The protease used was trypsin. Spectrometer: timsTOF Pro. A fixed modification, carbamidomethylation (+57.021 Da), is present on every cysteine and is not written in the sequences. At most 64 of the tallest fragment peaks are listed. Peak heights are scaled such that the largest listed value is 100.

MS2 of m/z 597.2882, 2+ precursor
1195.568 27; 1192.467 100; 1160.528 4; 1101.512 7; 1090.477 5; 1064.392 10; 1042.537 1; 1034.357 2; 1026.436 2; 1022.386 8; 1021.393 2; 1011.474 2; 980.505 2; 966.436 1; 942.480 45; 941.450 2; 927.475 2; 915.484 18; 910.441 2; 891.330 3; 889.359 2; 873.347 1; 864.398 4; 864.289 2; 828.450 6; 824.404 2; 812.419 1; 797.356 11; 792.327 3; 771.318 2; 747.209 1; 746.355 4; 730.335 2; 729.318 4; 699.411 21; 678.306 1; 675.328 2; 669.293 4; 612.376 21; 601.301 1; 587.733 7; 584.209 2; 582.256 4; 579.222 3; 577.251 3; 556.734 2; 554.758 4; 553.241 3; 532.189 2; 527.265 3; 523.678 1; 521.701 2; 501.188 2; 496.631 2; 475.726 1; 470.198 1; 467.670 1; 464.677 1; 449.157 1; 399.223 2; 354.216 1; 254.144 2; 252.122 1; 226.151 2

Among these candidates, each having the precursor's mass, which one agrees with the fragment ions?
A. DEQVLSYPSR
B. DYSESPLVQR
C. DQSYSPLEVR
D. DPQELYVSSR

Option B, DYSESPLVQR. Match counts for b and y ions: 0 for A, 5 for B, 0 for C and 0 for D.

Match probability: 99%
Ions assigned:
612.376  y5
699.411  y6
792.327  b7
828.450  y7
915.484  y8